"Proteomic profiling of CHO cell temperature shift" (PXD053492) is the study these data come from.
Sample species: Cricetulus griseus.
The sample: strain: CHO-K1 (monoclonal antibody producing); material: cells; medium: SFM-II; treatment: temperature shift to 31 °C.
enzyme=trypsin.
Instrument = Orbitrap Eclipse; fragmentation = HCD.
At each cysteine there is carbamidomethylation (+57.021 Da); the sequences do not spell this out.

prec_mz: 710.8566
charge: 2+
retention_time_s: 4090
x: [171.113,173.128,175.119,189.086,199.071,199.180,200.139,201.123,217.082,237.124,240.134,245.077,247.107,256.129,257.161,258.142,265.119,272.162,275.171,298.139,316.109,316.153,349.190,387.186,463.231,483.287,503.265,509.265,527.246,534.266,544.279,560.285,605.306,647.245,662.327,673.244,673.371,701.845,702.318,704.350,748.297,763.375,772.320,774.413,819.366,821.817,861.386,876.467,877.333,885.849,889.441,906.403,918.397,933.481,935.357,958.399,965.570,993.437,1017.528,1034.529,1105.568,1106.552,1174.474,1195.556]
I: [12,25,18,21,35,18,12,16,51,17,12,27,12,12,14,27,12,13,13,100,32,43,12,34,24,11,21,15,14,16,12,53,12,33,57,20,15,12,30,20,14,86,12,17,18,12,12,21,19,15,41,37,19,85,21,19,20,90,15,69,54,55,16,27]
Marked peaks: 171.113 int. VA | 189.086 a2 | 199.071 b2-H2O | 200.139 y2-H2O | 201.123 y2-NH3 | 217.082 b2 | 272.162 int. TVA | 298.139 b3-H2O | 316.153 b3 | 349.190 y3 | 387.186 b4 | 463.231 y4 | 527.246 b6-H2O | 534.266 y5 | 544.279 y12-H2O²⁺ | 605.306 y6 | 662.327 y7 | 701.845 precursor-H2O²⁺ | 763.375 y8 | 876.467 y9 | 933.481 y10 | 1034.529 y11 | 1105.568 y12
Peptide matches: {"DTVATGLTGAANMAK": "99%"}
Modified residues: none; Formula: C58H101N17O22S; Calculated mass: 1419.7028 Da; Intensity explained: 46%; Precursor neutral mass: 1419.699 Da; Stretches of unproven order: D1-T2, M13-K15